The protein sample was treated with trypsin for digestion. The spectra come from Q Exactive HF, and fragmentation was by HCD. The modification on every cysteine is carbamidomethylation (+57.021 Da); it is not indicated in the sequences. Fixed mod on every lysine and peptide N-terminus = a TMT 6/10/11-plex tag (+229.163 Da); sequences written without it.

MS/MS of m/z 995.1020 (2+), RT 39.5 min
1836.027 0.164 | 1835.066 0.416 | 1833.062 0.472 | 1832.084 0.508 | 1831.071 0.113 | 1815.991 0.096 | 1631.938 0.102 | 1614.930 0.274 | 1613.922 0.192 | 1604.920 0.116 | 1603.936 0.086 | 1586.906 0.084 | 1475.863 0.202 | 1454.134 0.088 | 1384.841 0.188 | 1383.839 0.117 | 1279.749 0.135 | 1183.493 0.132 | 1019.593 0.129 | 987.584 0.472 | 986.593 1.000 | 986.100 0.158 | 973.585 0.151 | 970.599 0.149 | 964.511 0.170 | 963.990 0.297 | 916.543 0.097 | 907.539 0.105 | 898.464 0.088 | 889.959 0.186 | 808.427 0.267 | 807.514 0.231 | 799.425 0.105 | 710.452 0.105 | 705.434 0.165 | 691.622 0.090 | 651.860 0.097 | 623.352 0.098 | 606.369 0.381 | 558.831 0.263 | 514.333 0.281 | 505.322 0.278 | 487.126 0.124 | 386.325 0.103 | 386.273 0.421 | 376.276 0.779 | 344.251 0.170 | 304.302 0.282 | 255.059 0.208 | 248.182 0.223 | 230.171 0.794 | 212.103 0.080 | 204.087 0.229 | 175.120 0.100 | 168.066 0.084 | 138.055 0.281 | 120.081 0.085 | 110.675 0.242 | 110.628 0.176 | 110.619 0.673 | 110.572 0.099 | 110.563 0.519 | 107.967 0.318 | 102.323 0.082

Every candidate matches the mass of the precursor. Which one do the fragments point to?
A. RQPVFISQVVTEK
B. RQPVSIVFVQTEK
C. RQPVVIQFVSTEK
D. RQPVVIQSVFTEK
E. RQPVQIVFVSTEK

A. Tally of matched b and y ions: 14 for A, 11 for B, 11 for C, 11 for D and 11 for E.

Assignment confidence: high
Peak identities:
- imm F, 120.081
- cleaved tag, 230.171
- y1, 376.276
- b1, 386.273
- y2, 505.322
- b2, 514.333
- y3, 606.369
- y4, 705.434
- b4, 710.452
- b6, 970.599
- p-H2O^2+, 986.100
- p-NH3^2+, 986.593
- y7, 1019.593
- y9, 1279.749
- b10, 1383.839
- b10 isotope, 1384.841
- y11, 1475.863
- y12-NH3, 1586.906
- y12, 1603.936
- b12, 1613.922
- b12 isotope, 1614.930